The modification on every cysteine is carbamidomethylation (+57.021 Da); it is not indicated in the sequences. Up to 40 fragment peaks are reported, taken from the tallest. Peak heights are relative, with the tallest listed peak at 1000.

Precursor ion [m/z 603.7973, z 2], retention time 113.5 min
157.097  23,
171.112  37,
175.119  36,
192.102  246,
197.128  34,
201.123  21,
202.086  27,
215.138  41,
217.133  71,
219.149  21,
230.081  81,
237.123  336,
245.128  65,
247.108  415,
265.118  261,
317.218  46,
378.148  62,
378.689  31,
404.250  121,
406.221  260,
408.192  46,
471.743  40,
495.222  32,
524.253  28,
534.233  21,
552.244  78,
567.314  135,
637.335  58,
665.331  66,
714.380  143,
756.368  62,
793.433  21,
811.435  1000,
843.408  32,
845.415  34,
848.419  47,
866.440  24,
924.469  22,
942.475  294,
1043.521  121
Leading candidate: YTMPFYSGIK
Assignment confidence: toss-up
Other contenders: YTMPFYSGLK [toss-up]
Observed mass: 1205.580 Da
Peak identities (first sequence):
171.112: int(GI)
217.133: int(PF-CO)
237.123: a2
245.128: int(PF)
247.108: b2-H2O
265.118: b2
317.218: y3
378.148: b3-H2O
404.250: y4
406.221: y7 2+
408.192: int(PFY)
471.743: y8 2+
495.222: int(PFYS)
552.244: int(PFYSG)
567.314: y5
665.331: int(PFYSGI)
714.380: y6
811.435: y7
924.469: y8-H2O
942.475: y8
1043.521: y9

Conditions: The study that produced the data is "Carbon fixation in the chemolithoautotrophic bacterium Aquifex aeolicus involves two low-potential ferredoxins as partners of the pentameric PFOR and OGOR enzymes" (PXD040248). The sample was sourced from Aquifex aeolicus. Experimental condition: strain: VF5; material: cells; medium: SME mineral medium with thiosulfate under H2/CO2; time: late exponential phase; extract: total protein extract (5% SDS), S-Trap digestion. Proteins were proteolysed with trypsin. MS2 spectra: HCD, acquired on Q Exactive.